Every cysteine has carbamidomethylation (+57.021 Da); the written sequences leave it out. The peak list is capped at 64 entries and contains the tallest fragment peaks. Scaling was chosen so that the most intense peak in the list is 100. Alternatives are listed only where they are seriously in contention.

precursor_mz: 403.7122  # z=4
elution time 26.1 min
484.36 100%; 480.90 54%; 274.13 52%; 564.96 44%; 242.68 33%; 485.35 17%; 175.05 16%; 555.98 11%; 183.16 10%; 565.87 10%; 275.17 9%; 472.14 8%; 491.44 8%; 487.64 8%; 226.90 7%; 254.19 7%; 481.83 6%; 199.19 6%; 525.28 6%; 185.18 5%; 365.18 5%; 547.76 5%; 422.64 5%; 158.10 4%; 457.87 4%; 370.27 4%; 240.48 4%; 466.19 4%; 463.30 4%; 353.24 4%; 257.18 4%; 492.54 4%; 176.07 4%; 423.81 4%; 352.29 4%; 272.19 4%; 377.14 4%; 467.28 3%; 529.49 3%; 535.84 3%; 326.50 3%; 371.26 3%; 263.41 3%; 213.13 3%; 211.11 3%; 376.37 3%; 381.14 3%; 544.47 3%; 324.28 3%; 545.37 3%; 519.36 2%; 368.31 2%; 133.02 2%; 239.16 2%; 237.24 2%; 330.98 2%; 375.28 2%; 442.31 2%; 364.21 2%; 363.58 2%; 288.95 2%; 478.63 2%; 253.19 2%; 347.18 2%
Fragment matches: y1 = 175.05, y2 = 274.13, y4 = 484.36, y4++ = 242.68, b4 = 525.28, b8++ = 480.90, b10++ = 564.96, b10-H2O++ = 555.98, b8-H2O++ or b8-NH3++ = 472.14, y4 isotope = 485.35
First choice: CKVHNEGLPAPIVR + a sodium ion in place of a proton (+21.982 Da) (site open) - 90%
Neutral mass: 1610.820 Da

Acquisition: Sample from Ovis aries. Conditions of this sample: strain: Ile-de-France; material: granulosa cells from preovulatory follicles; fraction: gel band 2. Proteins were cut into peptides with trypsin. Measured on LTQ Orbitrap Velos. Fragment m/z values are accurate only to about 0.5.